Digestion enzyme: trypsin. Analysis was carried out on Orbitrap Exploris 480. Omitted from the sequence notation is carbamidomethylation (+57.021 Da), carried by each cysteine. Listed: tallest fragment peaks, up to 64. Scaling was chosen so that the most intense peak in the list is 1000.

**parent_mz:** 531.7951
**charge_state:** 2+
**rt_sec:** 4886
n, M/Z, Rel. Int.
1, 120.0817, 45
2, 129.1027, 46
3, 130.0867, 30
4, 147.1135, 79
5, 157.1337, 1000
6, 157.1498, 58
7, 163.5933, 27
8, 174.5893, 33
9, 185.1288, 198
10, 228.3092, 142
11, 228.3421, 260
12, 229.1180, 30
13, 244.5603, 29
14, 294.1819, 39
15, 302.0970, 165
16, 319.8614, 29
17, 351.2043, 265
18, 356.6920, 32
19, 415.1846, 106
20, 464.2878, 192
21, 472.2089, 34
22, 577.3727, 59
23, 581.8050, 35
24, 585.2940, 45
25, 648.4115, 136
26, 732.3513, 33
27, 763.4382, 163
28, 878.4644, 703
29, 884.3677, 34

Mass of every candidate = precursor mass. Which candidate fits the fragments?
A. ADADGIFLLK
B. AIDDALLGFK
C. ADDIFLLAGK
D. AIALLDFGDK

AIDDALLGFK, listed as B.

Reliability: very high, 99%
Fragment annotation: y1 = 147.1135; y2 = 294.1819; y3 = 351.2043; y4 = 464.2878; y5 = 577.3727; y6 = 648.4115; y7 = 763.4382; y8 = 878.4644; b2 = 185.1288; b4 = 415.1846; y1-H2O = 129.1027; y1-NH3 = 130.0867; a2 = 157.1337; internal-ID = 229.1180; internal-DDA = 302.0970; imm. F = 120.0817